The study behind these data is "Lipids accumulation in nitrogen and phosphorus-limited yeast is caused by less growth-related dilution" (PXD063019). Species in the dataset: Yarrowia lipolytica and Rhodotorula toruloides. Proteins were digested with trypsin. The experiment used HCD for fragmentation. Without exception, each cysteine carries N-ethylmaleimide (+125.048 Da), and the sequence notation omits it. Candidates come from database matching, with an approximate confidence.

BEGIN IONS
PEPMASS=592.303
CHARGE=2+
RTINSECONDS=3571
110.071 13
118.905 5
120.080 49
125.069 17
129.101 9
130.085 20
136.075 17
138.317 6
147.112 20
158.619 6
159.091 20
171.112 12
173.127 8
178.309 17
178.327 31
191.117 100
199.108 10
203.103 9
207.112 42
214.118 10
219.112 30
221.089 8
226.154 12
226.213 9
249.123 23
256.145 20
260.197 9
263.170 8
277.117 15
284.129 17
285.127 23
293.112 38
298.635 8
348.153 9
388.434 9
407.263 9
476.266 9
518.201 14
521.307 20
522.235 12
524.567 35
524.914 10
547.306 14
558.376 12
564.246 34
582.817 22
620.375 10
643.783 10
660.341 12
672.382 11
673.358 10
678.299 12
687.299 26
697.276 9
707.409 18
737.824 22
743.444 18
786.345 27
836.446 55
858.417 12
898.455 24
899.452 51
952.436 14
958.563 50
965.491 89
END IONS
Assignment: AFEESVNFIK
Certainty: 0.99
Modifications: none
Elemental formula: C55H82N12O17
Monoisotopic mass: 1182.5921 Da
Matched intensity: 34%
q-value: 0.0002
Peak assignments:
120.080: imm F
129.101: y1-H2O
130.085: y1-NH3
147.112: y1
191.117: a2
219.112: b2
260.197: y2
348.153: b3
407.263: y3
521.307: y4
620.375: y5
707.409: y6
836.446: y7
965.491: y8